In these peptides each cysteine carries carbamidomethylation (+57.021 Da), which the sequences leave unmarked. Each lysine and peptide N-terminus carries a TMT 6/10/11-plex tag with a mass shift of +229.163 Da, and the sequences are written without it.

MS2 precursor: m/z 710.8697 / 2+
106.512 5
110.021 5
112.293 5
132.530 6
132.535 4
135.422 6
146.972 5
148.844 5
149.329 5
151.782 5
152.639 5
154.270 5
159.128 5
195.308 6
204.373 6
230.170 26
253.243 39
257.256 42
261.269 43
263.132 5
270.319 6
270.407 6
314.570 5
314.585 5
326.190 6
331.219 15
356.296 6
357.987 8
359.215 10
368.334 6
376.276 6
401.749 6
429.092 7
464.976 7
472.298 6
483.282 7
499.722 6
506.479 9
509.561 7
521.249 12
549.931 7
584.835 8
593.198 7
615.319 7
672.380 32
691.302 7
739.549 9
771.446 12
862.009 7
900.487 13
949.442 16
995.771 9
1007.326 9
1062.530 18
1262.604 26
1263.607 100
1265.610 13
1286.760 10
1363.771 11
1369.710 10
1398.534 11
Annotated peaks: 521.249 = y4, 949.442 = y8, 1062.530 = y9 +L, 359.215 = b1 +E, 472.298 = b2 +L, 672.380 = b4 +AE, 771.446 = b5 +V, 900.487 = b6 +E, 331.219 = a1, 230.170 = cleaved tag
Suggested sequence: ELAEVEQMSR (prob. 98%)
Modified residues: only the fixed ones; Calculated monoisotopic mass: 1419.7231 Da; Matched intensity: 22%; Cleavages seen: 5 of 9; Measured neutral mass: 1419.725 Da; Order not shown by the fragments: A3-E4, Q7-R10

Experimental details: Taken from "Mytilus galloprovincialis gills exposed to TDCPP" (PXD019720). Sample species: Mytilus galloprovincialis. Conditions of this sample: run type: fraction series; material: gills; mixed conditions: control, solvent control (acetone) and TDCPP 10 µg/L at 7 and 28 days; extract: high pH reversed-phase peptide fraction; fraction: fraction 1. Enzymatic digestion was performed using trypsin. Analysis was carried out on LTQ Orbitrap Elite.